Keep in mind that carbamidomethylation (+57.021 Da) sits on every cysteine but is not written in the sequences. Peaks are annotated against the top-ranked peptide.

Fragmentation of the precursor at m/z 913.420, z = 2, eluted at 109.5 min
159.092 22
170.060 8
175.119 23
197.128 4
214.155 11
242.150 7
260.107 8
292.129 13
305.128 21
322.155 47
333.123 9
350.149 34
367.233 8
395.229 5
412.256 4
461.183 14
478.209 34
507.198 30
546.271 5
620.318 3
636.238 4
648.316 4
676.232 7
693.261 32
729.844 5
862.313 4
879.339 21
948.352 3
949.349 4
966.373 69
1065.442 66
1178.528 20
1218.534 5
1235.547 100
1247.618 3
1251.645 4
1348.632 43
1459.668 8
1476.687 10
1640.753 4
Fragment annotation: 175.119 [y1]; 507.198 [y4]; 636.238 [y5]; 693.261 [y6]; 879.339 [y7]; 966.373 [y8]; 1065.442 [y9]; 1178.528 [y10]; 1235.547 [y11]; 1348.632 [y12]; 1476.687 [y13]; 350.149 [b2]; 478.209 [b3]; 648.316 [b5]; 676.232 [y6-17]; 862.313 [y7-17]; 949.349 [y8-17]; 1459.668 [y13-17]; 729.844 [y13-18(2+)]; 461.183 [b3-17]; 322.155 [a2]; 620.318 [a5]; 214.155 [int. QI-28]; 242.150 [int. QI]; 292.129 [int. YQ]; 412.256 [int. QIGI]; 159.092 [immonium W]
Peptide matches:
- WYQIGIVSWGEGCDR | firm
Chemical formula: C82H116N22O24S; Calculated monoisotopic mass: 1824.8254 Da; Intensity explained: 88%; Observed mass: 1824.825 Da

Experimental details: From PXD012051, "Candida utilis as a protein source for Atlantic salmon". The biological material was derived from Salmo salar. Sample details: material: blood plasma. Proteins were cut into peptides with trypsin. Spectra from Q Exactive.